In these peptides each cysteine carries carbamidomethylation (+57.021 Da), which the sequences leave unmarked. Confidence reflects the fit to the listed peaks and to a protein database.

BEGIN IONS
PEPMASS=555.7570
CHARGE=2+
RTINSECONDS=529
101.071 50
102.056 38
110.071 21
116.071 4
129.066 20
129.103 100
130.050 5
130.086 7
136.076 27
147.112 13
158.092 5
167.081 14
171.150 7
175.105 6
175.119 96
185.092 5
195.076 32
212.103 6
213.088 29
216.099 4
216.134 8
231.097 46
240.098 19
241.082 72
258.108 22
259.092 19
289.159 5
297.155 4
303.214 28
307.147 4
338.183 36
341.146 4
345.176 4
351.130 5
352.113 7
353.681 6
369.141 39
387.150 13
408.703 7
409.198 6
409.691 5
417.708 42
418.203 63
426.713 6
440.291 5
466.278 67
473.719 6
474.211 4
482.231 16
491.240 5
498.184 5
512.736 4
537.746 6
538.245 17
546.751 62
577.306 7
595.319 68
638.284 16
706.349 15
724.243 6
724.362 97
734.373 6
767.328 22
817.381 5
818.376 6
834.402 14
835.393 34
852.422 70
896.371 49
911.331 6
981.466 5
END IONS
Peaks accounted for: 175.119 = y1+; 303.214 = y2+; 466.278 = y3+; 595.319 = y4+; 724.362 = y5+; 852.422 = y6+; 426.713 = y6++; 981.466 = y7+; 491.240 = y7++; 259.092 = b2+; 387.150 = b3+; 158.092 = y1-NH3+; 577.306 = y4-H2O+; 289.159 = y4-H2O++; 706.349 = y5-H2O+; 353.681 = y5-H2O++; 834.402 = y6-H2O+; 835.393 = y6-NH3+; 417.708 = y6-H2O++; 418.203 = y6-NH3++; 482.231 = y7-H2O++; 241.082 = b2-H2O+; 369.141 = b3-H2O+; 498.184 = b4-H2O+; 102.056 = a1+; 231.097 = a2+; 546.751 = precursor-H2O++; 240.098 = internal-EQ-H2O; 258.108 = internal-EQ; 101.071 = immonium Q; 136.076 = immonium Y
Candidates:
- EEQEEYKR, probability 0.99
Modified residues: none; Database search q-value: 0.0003; Protein's organism: Mus musculus; Precursor neutral mass: 1109.499 Da

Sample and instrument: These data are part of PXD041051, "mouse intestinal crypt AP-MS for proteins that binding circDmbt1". Biological source: Mus musculus. Recorded for this sample: material: intestinal crypt protein extract; treatment: control RNA probe pull-down; extract: biotin RNA probe pull-down eluate. Enzyme used for proteolysis: trypsin. Instrument used: Q Exactive. Fragmentation used: HCD.